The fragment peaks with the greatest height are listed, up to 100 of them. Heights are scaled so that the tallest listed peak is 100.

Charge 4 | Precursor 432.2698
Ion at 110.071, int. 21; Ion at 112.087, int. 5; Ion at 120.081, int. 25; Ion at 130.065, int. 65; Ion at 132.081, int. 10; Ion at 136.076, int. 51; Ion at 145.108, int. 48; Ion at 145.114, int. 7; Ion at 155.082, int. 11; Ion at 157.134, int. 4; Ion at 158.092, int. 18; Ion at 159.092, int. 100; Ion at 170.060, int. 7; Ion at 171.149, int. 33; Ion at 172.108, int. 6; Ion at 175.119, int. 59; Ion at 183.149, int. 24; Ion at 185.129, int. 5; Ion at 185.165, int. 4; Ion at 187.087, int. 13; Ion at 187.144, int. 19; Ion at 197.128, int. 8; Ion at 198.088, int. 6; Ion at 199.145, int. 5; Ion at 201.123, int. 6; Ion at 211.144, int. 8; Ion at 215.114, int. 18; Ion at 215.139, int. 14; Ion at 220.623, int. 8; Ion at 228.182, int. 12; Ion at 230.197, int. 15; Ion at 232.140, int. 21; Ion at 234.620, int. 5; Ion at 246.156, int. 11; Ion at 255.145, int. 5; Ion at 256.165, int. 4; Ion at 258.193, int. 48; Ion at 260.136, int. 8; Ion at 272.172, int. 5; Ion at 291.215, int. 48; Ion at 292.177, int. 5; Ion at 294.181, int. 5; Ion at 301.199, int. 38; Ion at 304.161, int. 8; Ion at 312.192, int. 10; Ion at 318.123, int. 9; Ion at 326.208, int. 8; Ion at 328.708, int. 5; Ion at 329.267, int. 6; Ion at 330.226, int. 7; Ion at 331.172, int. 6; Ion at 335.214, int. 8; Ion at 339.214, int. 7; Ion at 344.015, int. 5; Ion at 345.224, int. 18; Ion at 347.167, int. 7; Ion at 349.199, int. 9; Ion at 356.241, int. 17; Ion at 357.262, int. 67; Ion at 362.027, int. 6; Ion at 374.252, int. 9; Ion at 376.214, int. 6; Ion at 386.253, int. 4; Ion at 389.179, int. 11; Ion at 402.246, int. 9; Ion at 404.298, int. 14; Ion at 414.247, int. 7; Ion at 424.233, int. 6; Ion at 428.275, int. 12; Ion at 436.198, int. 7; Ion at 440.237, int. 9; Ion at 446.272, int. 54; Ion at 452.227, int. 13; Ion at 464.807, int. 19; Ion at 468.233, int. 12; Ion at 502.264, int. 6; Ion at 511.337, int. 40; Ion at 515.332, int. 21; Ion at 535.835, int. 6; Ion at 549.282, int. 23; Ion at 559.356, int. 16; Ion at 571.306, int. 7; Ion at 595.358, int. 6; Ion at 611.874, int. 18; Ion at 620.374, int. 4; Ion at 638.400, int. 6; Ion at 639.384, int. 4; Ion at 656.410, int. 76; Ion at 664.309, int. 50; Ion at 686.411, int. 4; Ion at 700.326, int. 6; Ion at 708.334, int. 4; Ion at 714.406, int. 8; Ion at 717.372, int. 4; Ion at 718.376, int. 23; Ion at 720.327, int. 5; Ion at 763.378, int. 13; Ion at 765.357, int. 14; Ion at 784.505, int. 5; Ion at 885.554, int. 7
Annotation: {"175.119": "y1", "232.140": "y2", "345.224": "y3", "446.272": "y4", "559.356": "y5", "656.410": "y6", "328.708": "y6 2+", "464.807": "y7 2+", "515.332": "y8 2+", "258.193": "b1", "357.262": "b2", "511.337": "b4", "535.835": "b7 2+", "158.092": "y1-NH3", "215.114": "y2-NH3", "638.400": "y6-H2O", "639.384": "y6-NH3", "230.197": "a1", "329.267": "a2", "294.181": "PIT-H2O internal", "312.192": "PIT internal", "714.406": "PGWTK[iTRAQ4plex] internal", "112.087": "imm. R-NH3", "159.092": "imm. W", "145.108": "cleaved tag"}
Assignment: [iTRAQ4plex]-LVPGWTK[iTRAQ4plex]PITIGR
Estimated probability: 99%
Modified residues: an iTRAQ 4-plex tag on the N-terminus and an iTRAQ 4-plex tag on K7 | Elemental formula: C76[13C]6H136N20[15N]2O18 | Calculated mass: 1725.0545 Da | Precursor error: -2.5 ppm | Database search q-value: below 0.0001 | Species: Mus musculus | Measured neutral mass: 1725.050 Da | Order taken from the database: P3-G4

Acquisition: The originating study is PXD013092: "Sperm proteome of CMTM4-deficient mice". The biological source of the sample is Mus musculus. Sample details: material: sperm; itraq mix: Cmtm4 knockout and wild type. Cleaved with trypsin. MS/MS acquired on Q Exactive.